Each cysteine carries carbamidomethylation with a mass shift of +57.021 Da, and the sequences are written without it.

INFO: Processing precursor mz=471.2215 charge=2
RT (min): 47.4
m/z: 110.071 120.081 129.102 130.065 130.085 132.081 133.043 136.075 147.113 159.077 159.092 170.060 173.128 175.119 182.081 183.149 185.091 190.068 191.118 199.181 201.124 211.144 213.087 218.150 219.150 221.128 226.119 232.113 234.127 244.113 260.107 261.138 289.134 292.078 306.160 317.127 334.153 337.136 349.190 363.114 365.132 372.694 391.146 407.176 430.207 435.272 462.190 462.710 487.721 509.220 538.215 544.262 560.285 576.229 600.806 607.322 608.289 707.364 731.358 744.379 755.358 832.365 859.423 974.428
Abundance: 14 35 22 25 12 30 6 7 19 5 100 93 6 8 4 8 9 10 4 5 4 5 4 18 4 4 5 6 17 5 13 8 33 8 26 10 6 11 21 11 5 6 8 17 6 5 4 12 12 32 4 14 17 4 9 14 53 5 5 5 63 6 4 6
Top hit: WFVCMAK
P(correct): 0.99
Other possibilities: none close
Modified residues: only the fixed ones
Chemical formula: C44H64N10O9S2
Calculated mass: 940.4299 Da
Error: -1.6 ppm
Intensity explained: 52%
Backbone bonds with an ion: 6 of 6
Order taken from the database: none
Peak annotations:
imm F 120.081
y1-H2O 129.102
y1-NH3 130.085
imm C(cam) 133.043
y1 147.113
imm W 159.092
y2-NH3 201.124
y2 218.150
int. VC-CO 232.113
int. VC 260.107
int. CM 292.078
a2 306.160
b2 334.153
y3 349.190
int. CMA 363.114
int. VCM 391.146
int. FVC 407.176
prec-NH3++ 462.710
y4 509.220
int. FVCM 538.215
y5 608.289
y6 755.358
Likely co-fragmented peptide: DPLLDDHGDFIR, 3+, precursor 471.56. Ions: y1 175.119, b2 213.087, y3 435.272, y5 607.322, y6 744.379, y8 974.428

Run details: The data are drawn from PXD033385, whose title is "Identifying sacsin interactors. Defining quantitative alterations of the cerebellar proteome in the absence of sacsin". The study covers Homo sapiens and Mus musculus. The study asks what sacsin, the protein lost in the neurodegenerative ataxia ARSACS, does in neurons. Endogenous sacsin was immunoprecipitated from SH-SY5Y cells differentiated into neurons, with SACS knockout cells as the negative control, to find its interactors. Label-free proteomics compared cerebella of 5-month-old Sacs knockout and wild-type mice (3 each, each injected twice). Sample details: strain: C57BL/6; material: cerebellum; genotype: wild type; extract: whole tissue lysate (8 M urea); method: Orbitrap Exploris 480. The protease here was trypsin. Fragmentation | HCD.